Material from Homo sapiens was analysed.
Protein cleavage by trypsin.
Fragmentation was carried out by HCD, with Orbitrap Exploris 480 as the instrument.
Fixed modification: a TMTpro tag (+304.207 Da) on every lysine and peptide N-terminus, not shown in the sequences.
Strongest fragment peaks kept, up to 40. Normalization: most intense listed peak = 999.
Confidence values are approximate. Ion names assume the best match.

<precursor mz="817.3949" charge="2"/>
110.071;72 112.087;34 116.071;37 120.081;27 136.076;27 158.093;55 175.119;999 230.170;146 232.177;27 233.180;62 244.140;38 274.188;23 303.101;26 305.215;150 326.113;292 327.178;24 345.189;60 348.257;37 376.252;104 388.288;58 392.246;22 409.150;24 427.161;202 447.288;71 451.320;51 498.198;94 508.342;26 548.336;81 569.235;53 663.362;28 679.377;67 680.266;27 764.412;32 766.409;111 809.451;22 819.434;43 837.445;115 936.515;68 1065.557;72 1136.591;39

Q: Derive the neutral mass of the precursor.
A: In daltons, 1632.775, from (m/z − 1.00728) × 2.

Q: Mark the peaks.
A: 175.119 y1 | 326.113 y2 | 427.161 y3 | 305.215 whole tag | 837.445 b6 | 766.409 b5 | 376.252 b1 | 498.198 y4 | 548.336 b3 | 1065.557 b8 | 447.288 b2 | 936.515 b7 | 679.377 b4 | 158.093 y1-NH3 | 569.235 y5 | 819.434 b6-H2O | 1136.591 b9 | 348.257 a1 | 112.087 Imm-R-NH3 | 680.266 y6-H2O | 409.150 y3-H2O | 809.451 a6

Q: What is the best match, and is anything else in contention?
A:
#1 AATMSAVEAATC[+47.9847]R [highly likely]

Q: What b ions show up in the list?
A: b1, b2, b3, b4, b5, b6, b7, b8 and b9.

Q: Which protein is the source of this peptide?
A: Pyrroline-5-carboxylate reductase 3 (PYCR3, Q53H96), residues 255 to 267.

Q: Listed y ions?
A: y1, y2, y3, y4 and y5.

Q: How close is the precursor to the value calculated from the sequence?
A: Calculated m/z 817.3959 implies an error of -1.2 ppm.